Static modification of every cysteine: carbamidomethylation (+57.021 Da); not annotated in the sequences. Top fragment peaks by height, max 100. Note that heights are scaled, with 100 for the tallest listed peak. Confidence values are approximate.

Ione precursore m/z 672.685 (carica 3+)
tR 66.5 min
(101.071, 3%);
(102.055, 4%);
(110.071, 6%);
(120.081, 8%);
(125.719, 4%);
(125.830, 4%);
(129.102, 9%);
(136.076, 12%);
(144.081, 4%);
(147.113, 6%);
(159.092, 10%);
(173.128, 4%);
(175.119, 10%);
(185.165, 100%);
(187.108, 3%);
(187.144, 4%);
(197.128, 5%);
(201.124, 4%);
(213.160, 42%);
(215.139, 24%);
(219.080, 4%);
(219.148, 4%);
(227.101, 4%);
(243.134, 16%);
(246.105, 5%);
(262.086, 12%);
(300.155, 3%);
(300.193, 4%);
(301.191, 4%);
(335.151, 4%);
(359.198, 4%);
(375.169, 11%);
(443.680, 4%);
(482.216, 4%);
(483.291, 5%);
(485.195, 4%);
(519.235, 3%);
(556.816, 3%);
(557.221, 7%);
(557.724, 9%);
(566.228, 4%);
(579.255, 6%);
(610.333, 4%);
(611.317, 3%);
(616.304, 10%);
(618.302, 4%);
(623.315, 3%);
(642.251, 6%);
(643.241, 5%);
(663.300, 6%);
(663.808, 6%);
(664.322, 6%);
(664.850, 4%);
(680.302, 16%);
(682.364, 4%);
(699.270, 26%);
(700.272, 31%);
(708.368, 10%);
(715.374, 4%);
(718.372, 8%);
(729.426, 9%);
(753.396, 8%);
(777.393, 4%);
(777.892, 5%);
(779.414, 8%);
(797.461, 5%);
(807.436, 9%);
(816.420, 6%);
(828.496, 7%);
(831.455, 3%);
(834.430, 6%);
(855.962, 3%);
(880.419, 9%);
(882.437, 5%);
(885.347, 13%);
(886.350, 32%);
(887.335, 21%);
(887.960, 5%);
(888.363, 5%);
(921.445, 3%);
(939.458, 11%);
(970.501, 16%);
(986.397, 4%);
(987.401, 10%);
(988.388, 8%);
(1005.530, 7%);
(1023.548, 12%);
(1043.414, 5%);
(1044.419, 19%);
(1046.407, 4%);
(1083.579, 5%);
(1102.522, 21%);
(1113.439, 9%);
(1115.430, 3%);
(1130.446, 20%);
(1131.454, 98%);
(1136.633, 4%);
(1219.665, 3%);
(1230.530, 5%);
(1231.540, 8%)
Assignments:
m/z 101.071: immonium Q
m/z 102.055: a1
m/z 175.119: y1
m/z 215.139: a2
m/z 243.134: b2
m/z 579.255: y4
m/z 610.333: b11-H2O 2+
m/z 616.304: y5-CH4SO
m/z 680.302: y5
m/z 715.374: y12 2+
m/z 816.420: y7-CH4SO
m/z 880.419: y7
m/z 1005.530: b9-H2O
m/z 1023.548: b9
m/z 1136.633: b10
m/z 1219.665: b11-H2O
Candidate: ELTSRPLPEITVTQEM(ox)R
Chance of being right: 90%
Formula: C85H146N24O30S | Calculated monoisotopic mass: 2015.0357 Da | Intensity explained: 14% | Bonds covered: 7 of 16 | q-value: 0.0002 | Observed mass: 2015.033 Da
Likely interfering peptide: IEYGEAAFYGPK [z=2] - y1 147.113, y5 611.317, b6 663.300, y7 753.396, y8 882.437, y9 939.458, y10 1102.522

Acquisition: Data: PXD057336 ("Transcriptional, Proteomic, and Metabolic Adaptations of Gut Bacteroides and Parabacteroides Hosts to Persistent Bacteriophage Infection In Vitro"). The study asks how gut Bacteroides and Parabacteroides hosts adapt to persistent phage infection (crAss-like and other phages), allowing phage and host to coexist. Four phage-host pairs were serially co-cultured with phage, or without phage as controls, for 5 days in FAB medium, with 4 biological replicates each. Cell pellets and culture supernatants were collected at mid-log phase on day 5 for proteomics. Proteolytic enzyme: trypsin. Spectra were recorded on Orbitrap Exploris 480 using HCD fragmentation.